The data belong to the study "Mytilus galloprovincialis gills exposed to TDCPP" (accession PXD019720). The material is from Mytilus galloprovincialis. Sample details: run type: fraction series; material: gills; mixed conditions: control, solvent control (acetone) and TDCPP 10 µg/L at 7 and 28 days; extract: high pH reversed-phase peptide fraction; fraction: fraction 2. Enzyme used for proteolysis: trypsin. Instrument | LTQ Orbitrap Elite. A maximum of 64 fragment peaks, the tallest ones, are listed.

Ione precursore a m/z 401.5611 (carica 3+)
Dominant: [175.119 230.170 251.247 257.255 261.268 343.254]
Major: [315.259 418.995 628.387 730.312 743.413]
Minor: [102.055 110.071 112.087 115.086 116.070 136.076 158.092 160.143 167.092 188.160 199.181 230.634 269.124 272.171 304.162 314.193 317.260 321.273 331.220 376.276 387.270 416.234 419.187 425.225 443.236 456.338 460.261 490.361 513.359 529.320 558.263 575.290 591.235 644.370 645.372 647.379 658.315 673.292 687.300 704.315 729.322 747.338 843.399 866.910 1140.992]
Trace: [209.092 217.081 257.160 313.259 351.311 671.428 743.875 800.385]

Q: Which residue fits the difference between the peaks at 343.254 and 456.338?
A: The difference is 113.084, which corresponds to leucine or isoleucine (L/I), residue mass 113.084.

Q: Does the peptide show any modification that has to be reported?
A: Yes, the peptide bears a TMT 6/10/11-plex tag on the N-terminus.

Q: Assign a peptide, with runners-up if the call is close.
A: (tmt)-LIGDDERR [0.99]

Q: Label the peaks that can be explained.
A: 102.055 -> imm E, 112.087 -> imm R-17, 158.092 -> y1-17, 175.119 -> y1, 230.170 -> cleaved tag, 230.634 -> y3(2+), 314.193 -> y2-17, 315.259 -> a1, 331.220 -> y2, 343.254 -> b1, 443.236 -> y3-17, 456.338 -> b2, 460.261 -> y3, 513.359 -> b3, 558.263 -> y4-17, 575.290 -> y4, 628.387 -> b4, 673.292 -> y5-17, 729.322 -> y6-18, 730.312 -> y6-17, 743.413 -> b5, 747.338 -> y6, 843.399 -> y7-17